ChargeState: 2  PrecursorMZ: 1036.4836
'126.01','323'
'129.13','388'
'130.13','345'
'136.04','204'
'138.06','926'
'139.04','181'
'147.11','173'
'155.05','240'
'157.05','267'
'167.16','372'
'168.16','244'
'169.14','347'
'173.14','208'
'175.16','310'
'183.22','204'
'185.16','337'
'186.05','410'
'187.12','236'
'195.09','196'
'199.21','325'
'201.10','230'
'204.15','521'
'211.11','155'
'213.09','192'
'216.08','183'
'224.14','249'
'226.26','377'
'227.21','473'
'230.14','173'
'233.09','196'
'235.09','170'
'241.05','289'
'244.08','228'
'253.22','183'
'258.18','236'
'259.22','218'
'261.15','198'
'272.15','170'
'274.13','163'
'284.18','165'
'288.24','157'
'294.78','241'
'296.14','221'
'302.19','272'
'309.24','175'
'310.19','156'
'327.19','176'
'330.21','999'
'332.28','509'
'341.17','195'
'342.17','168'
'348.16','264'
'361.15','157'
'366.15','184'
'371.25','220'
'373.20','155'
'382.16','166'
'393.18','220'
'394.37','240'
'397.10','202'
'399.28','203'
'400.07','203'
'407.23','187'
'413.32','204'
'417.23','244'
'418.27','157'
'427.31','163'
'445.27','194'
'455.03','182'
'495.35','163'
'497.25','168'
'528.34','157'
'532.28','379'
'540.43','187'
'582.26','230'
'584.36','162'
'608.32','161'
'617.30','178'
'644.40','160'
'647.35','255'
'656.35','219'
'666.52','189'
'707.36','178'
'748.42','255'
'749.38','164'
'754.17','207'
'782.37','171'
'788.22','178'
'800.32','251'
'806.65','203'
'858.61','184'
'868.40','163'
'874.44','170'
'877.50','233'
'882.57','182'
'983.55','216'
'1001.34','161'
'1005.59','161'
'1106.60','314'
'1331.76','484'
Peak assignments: 129.13 [y1-H2O]; 136.04 [immonium Y]; 147.11 [y1]; 199.21 [a2]; 227.21 [b2]; 258.18 [y2-NH3]; 296.14 [b3-H3PO4]; 332.28 [y3]; 366.15 [a3]; 393.18 [b4-H3PO4]; 427.31 [y4-H2O]; 445.27 [y4]; 532.28 [y5]; 647.35 [y6]; 666.52 [y12²⁺]; 748.42 [y7]; 868.40 [b8-H3PO4]; 877.50 [y8]; 1005.59 [y9]; 1106.60 [y10]; 1331.76 [y12]
Top hit: LLS[Phospho]PYSPQTQETDSIGQK (likely, 70%); else LLSPYS[Phospho]PQTQETDSIGQK (long shot, 30%)
These differ only in where the modification sits.
From protein: Disco-interacting protein 2 homolog B (Dip2b, Q3UH60)
Location: 48-65
Neutral mass: 2070.953 Da

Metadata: Sample organism: Mus musculus. Data acquired on Orbitrap Fusion Lumos. MS2 resolution: low (0.5 m/z tolerance).